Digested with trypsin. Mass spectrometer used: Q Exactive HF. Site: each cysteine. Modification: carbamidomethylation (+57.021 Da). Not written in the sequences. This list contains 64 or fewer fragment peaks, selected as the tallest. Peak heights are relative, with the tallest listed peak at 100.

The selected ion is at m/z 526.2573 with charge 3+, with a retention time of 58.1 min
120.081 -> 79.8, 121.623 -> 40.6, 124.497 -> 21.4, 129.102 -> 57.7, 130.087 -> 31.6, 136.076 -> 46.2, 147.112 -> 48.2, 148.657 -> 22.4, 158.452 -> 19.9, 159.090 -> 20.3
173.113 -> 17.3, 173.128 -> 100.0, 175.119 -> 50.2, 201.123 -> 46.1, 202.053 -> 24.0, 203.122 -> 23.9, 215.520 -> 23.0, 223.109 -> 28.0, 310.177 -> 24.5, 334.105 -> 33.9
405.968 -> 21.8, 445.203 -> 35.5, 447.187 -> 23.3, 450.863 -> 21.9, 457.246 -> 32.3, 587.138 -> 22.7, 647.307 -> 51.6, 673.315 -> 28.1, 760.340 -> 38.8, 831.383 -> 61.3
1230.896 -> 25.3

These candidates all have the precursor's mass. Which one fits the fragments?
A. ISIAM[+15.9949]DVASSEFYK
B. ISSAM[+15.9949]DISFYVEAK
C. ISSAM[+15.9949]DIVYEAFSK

The peptide is ISIAM[+15.9949]DVASSEFYK (A). Matched ions (b and y): 8 for A, 2 for B and 2 for C.

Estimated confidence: near certain, 99%
Peaks accounted for: a2 (173.128), Imm-F (120.081), y7 (831.383), y1-H2O (129.102), b6 (647.307), y1 (147.112), Imm-Y (136.076), b2 (201.123), y6 (760.340), int(AM[+15.9949]D) (334.105), y3 (457.246), y1-NH3 (130.087), y5 (673.315), y2 (310.177), int(IAM[+15.9949]D) (447.187)